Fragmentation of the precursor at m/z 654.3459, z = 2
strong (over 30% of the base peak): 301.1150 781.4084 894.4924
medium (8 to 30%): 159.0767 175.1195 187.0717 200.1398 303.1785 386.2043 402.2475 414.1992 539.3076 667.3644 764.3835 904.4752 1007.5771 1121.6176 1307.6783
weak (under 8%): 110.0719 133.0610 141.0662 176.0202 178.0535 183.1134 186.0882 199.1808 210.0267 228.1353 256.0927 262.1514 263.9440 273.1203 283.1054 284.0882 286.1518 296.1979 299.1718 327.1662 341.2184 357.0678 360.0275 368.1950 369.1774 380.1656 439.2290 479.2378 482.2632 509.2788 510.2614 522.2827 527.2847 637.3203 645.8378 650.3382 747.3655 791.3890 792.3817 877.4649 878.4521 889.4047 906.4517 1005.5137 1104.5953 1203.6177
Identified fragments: 175.1195 -> y1 +R | 303.1785 -> y2 +Q | 402.2475 -> y3 +V | 539.3076 -> y4 +H | 667.3644 -> y5 +Q | 781.4084 -> y6 +N | 894.4924 -> y7 +I | 1007.5771 -> y8 +L | 1121.6176 -> y9 +N | 187.0717 -> b2 +DA | 301.1150 -> b3 +N | 414.1992 -> b4 +L | 527.2847 -> b5 +I | 906.4517 -> b8 +NQH | 1005.5137 -> b9 +V | 286.1518 -> y2-NH3 | 522.2827 -> y4-NH3 | 650.3382 -> y5-NH3 | 764.3835 -> y6-NH3 | 877.4649 -> y7-NH3 | 1104.5953 -> y9-NH3 | 283.1054 -> b3-H2O | 284.0882 -> b3-NH3 | 510.2614 -> b5-NH3 | 159.0767 -> a2 | 273.1203 -> a3 | 386.2043 -> a4 | 878.4521 -> a8 | 645.8378 -> precursor-NH3++ | 1307.6783 -> precursor | 186.0882 -> int(AN) | 200.1398 -> int(NL-CO) | 228.1353 -> int(NL) | 299.1718 -> int(ANL) | 341.2184 -> int(NLI) | 380.1656 -> int(NQH) | 479.2378 -> int(NQHV) | 110.0719 -> imm(H)
Proposed peptide: DANLINQHVQR, very high, 99%
Monoisotopic mass: 1306.6742 Da | Mass error: +2.3 ppm | Intensity explained: 87%

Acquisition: Proteins were cut into peptides with trypsin. The instrument used was Orbitrap Fusion. Where isotope peaks gave a fragment's charge, it was converted to its singly charged m/z.